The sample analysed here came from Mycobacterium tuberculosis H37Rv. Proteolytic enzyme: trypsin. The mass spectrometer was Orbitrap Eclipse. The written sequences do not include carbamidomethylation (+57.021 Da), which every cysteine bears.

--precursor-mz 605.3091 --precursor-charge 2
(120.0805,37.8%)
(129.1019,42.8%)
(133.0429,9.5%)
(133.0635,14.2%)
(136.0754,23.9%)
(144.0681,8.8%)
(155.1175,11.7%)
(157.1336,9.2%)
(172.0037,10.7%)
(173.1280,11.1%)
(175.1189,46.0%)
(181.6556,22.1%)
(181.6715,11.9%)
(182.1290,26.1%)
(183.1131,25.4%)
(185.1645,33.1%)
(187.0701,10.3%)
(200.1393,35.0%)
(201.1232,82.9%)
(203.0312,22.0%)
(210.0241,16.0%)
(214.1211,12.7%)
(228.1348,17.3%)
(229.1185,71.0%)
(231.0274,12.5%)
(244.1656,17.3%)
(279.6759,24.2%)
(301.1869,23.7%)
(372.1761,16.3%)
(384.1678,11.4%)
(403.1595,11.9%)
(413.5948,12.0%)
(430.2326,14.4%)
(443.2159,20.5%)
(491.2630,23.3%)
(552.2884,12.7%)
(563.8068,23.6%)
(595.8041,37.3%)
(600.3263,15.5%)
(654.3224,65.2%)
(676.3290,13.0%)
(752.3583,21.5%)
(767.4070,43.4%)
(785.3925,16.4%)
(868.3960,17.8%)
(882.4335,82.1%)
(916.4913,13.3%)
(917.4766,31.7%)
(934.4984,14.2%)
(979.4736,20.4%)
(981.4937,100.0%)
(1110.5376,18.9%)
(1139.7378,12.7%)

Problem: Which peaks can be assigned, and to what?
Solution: 175.1189 = y1 | 491.2630 = y4 | 654.3224 = y5 | 767.4070 = y6 | 882.4335 = y7 | 981.4937 = y8 | 1110.5376 = y9 | 229.1185 = b2 | 443.2159 = b4 | 201.1232 = a2 | 136.0754 = imm. Y

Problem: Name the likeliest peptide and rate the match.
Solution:
1) VEVDIYQTSR 99%

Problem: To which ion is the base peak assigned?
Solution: The peak at m/z 981.4937 is assigned to y8, which represents the last 8 residues (VDIYQTSR), charge 1+.

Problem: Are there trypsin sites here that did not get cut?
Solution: No missed sites.

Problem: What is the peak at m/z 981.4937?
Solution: m/z 981.4937 represents y8, namely the last 8 residues (VDIYQTSR), charge 1+.